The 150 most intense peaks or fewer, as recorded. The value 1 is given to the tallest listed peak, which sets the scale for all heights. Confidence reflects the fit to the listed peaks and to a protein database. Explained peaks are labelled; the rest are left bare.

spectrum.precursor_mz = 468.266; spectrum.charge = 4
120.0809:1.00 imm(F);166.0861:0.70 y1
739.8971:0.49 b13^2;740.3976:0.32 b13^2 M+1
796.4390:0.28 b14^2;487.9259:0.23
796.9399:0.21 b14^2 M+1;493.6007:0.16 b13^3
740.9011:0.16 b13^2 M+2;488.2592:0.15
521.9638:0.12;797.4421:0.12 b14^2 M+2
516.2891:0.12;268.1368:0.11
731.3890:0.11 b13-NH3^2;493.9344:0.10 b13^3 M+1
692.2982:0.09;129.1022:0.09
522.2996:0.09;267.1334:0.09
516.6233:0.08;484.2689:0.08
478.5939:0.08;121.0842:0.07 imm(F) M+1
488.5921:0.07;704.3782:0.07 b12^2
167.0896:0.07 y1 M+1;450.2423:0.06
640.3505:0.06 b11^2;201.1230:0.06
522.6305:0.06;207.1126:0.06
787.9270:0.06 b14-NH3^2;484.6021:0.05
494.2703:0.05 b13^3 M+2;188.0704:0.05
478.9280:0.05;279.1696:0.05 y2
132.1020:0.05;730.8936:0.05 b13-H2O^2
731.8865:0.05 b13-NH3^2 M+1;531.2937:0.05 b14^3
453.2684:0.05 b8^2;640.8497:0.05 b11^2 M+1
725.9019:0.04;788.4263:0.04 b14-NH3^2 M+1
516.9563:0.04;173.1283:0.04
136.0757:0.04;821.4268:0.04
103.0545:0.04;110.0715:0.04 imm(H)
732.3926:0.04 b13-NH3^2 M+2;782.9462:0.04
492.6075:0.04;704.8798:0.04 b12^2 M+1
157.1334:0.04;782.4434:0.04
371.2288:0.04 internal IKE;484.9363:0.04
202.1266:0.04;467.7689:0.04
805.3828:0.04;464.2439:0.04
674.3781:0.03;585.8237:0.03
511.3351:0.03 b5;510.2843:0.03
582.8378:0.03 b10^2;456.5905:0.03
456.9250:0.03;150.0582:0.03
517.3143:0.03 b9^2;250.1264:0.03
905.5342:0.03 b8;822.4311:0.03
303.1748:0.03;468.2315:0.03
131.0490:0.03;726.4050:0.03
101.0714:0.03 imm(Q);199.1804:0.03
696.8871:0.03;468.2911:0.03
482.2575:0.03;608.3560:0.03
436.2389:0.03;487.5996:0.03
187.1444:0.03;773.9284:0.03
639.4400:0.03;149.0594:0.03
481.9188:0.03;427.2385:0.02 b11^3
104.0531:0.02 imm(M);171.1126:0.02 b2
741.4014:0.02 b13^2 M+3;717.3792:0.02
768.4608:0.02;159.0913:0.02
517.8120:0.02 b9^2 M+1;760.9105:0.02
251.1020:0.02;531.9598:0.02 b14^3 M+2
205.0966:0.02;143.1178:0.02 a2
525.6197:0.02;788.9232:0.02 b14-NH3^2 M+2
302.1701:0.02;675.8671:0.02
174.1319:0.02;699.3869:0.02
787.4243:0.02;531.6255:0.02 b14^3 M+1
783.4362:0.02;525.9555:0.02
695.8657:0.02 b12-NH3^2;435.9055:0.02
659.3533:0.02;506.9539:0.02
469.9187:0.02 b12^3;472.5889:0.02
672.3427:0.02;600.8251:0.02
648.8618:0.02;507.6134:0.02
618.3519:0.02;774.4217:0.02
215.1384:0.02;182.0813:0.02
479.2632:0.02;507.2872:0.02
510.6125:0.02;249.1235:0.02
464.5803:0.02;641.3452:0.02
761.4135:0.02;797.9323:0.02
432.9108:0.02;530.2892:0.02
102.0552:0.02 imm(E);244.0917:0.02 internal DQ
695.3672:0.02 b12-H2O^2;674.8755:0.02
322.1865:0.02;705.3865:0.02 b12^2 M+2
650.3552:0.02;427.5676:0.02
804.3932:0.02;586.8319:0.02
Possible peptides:
* AVRAIKEHKMDQAIIF: 0.99
Modifications: none; Formula: C84H140N24O22S; Calculated mass: 1869.0295 Da; Bonds covered: 10 of 15; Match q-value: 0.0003; Protein's organism: Homo sapiens; Order not fixed by the main ion series: A1-V2, R3-I5, K6-H8

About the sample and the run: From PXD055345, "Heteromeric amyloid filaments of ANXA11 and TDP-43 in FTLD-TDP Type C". Taxonomy: Homo sapiens. Sample conditions: material: prefrontal cortex, sarkosyl-insoluble filament extract; clinical group: FTLD-TDP type C; extract: sarkosyl-insoluble, chymotrypsin digest; fraction: 1. Protein digestion was performed with chymotrypsin. How were the spectra acquired? On Q Exactive Plus, using HCD.